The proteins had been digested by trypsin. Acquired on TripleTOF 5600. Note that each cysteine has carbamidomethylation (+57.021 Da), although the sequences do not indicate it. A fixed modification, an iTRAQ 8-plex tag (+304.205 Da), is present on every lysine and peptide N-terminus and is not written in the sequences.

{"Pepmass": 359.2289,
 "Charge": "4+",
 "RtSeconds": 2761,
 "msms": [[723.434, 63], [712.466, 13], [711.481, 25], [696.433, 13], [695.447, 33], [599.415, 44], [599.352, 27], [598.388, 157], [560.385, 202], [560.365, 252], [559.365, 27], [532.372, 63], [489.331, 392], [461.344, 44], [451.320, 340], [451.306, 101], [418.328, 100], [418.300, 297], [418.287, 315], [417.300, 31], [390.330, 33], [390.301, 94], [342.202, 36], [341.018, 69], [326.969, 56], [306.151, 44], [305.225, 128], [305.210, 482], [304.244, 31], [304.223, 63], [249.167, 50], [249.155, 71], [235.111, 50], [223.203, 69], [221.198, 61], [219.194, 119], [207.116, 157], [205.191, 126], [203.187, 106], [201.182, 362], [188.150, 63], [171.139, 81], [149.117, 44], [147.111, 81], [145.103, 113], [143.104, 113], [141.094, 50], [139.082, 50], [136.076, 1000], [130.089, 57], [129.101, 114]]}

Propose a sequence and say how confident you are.
IAAYLFK, probability 0.95

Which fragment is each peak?
136.076 [Y immonium] | 390.301 [a1] | 418.300 [b1] | 451.320 [y1] | 461.344 [a2] | 489.331 [b2] | 532.372 [a3] | 560.365 [b3] | 598.388 [y2] | 711.481 [y3] | 723.434 [b4]

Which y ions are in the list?
y1, y2 and y3.

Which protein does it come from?
Clathrin heavy chain (CLTC, A0ABI7Z5T9), residues 1510 to 1516 (not unique: other genes encoding it, 1).

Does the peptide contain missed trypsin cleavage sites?
Zero missed sites.